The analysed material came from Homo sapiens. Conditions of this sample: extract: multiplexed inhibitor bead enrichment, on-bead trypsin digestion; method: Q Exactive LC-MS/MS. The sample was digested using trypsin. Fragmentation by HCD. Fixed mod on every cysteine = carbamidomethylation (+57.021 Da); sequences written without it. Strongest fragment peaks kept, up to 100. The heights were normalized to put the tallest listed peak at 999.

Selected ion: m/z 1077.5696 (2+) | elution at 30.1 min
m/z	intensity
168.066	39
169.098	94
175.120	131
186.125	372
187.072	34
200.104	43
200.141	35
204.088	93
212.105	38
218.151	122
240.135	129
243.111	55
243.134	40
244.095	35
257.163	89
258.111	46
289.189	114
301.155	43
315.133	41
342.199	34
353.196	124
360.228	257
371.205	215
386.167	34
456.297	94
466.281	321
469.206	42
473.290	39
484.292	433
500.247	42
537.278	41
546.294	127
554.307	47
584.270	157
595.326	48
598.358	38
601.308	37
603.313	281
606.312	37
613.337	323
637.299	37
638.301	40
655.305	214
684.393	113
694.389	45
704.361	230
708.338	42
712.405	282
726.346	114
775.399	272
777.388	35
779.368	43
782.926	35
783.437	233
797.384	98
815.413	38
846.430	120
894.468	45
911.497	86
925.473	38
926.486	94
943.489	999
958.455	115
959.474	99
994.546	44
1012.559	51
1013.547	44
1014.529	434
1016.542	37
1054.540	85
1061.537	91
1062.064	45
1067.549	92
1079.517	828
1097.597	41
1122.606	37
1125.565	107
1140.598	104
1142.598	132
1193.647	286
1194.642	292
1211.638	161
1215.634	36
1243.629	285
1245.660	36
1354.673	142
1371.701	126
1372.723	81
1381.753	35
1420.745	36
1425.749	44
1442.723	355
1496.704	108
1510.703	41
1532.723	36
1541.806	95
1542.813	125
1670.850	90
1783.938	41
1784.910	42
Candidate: GGAGKLEVAQTQAPAATGGEAAAK (0.99)
Mods: none; Chemical formula: C90H152N28O33; Theoretical neutral mass: 2153.1077 Da; Precursor error: +7.9 ppm; Source protein: Protein AHNAK2 (AHNAK2, Q8IVF2); Organism: Homo sapiens; Neutral mass: 2153.125 Da
Labelled peaks: 169.098 -> int. AP | 186.125 -> int. GK | 187.072 -> int. GE | 200.104 -> int. AQ | 200.141 -> y2-H2O | 218.151 -> y2 | 240.135 -> int. APA | 243.111 -> b4 | 243.134 -> int. LE | 244.095 -> int. GGE | 257.163 -> int. AGK | 258.111 -> int. GEA | 289.189 -> y3 | 301.155 -> int. AQT | 315.133 -> int. GGEA | 353.196 -> b5-H2O | 360.228 -> y4 | 371.205 -> b5 | 456.297 -> a6 | 466.281 -> b6-H2O | 484.292 -> b6 | 546.294 -> y6 | 595.326 -> b7-H2O | 603.313 -> y7 | 613.337 -> b7 | 694.389 -> b8-H2O | 704.361 -> y8 | 712.405 -> b8 | 775.399 -> y9 | 783.437 -> b9 | 846.430 -> y10 | 894.468 -> b10-NH3 | 911.497 -> b10 | 925.473 -> y11-H2O | 943.489 -> y11 | 994.546 -> b11-H2O | 1012.559 -> b11 | 1014.529 -> y12 | 1122.606 -> b12-H2O | 1125.565 -> y13-NH3 | 1140.598 -> b12 | 1142.598 -> y13 | 1193.647 -> b13-H2O | 1194.642 -> b13-NH3 | 1211.638 -> b13 | 1243.629 -> y14 | 1354.673 -> y15-NH3 | 1371.701 -> y15 | 1442.723 -> y16 | 1541.806 -> y17 | 1542.813 -> y17 iso1 | 1670.850 -> y18 | 1783.938 -> y19